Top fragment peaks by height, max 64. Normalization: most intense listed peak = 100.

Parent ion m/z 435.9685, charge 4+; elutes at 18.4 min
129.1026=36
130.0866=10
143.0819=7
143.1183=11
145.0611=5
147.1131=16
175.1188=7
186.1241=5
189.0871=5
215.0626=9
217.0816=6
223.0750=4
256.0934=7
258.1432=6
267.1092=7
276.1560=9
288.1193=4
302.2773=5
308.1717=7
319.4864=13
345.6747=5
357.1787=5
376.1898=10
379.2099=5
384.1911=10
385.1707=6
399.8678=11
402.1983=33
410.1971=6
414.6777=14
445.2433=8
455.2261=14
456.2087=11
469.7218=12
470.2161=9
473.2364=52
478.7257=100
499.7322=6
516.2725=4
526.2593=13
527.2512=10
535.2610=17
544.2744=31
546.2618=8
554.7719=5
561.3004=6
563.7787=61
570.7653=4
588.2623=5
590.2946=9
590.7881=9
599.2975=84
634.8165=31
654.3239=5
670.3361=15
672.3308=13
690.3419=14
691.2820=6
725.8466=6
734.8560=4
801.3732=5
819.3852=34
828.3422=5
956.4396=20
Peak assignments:
129.1026  y1-H2O
130.0866  y1-NH3
143.0819  int(AA)
145.0611  int(GS)
147.1131  y1
186.1241  b2
189.0871  int(SE-CO)
217.0816  int(SE)
258.1432  y2-H2O
267.1092  int(HE)
276.1560  y2
288.1193  int(SEA)
308.1717  int(GIH)
319.4864  y7^3
345.6747  y5^2
357.1787  y8^3
376.1898  y9^3
379.2099  int(AGIH)
384.1911  b4-H2O
385.1707  b4-NH3
399.8678  y10^3
402.1983  b4
410.1971  y6^2
445.2433  a5
455.2261  b5-H2O
456.2087  b5-NH3
469.7218  y7-H2O^2
470.2161  y7-NH3^2
473.2364  b5
478.7257  y7^2
526.2593  b11^2
527.2512  b6-NH3
544.2744  b6
554.7719  y9-H2O^2
561.3004  y4
563.7787  y9^2
590.2946  y10-H2O^2
590.7881  b12^2
599.2975  y10^2
634.8165  y11^2
654.3239  b8-H2O
670.3361  y12^2
672.3308  b8
690.3419  y5
725.8466  y13-H2O^2
734.8560  y13^2
801.3732  y6-H2O
819.3852  y6
956.4396  y7
Likeliest peptide: KGSEAAAGIHEEREEK (very high, 99%)
PTMs: none
Mass error: +0.6 ppm
Explained intensity: 88%
Backbone bonds with an ion: 13 of 15
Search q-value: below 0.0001

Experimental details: The sample was prepared from Ectocarpus siliculosus. Recorded for this sample: strain: Ec32; material: histones from isolated nuclei; extract: acid-extracted histones, SDS-PAGE gel band, protease digest. Proteolysis was carried out with trypsin. The instrument was Q Exactive HF-X, and the fragmentation method was HCD.